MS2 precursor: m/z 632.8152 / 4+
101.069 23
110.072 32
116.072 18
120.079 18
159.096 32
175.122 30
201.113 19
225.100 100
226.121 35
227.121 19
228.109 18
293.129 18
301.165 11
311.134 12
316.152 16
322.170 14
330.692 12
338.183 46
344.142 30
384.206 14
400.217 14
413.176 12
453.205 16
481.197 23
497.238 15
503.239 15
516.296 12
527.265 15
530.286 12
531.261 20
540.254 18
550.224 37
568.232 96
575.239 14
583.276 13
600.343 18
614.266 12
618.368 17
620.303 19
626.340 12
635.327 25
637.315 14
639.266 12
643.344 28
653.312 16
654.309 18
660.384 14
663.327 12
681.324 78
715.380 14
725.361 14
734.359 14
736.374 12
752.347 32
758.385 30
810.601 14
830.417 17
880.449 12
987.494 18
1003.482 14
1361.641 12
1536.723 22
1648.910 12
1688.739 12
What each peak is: 110.072 [H immonium] | 175.122 [y1] | 225.100 [b2] | 316.152 [int. DLS] | 330.692 [y5^2] | 338.183 [b3] | 400.217 [int. QLGT] | 453.205 [b4] | 550.224 [b5-18] | 568.232 [b5] | 637.315 [y10-17^2] | 643.344 [y5-17] | 660.384 [y5] | 681.324 [b6] | 734.359 [b7-18] | 752.347 [b7] | 758.385 [y6-17] | 880.449 [y15-17^2]
Proposed sequence: SHIDDLAQLGTSTWLDDLSRER (0.90)
Formula: C107H170N32O39
Calculated monoisotopic mass: 2527.2303 Da
Mass error: +0.6 ppm
Bonds covered: 8 of 21
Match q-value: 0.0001
Protein match: Transaldolase (tal, Q8NQ64)
Residues: 2-23

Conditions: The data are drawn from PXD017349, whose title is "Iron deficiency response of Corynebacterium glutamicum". Species: Corynebacterium glutamicum ATCC 13032. Recorded for this sample: strain: ATCC 13032; genotype: wild type; material: cells; medium: glucose minimal medium; time: late exponential phase; treatment: regular iron; dose: 36 µM iron. Digestion: trypsin. Tandem mass spectra were obtained on TripleTOF 6600.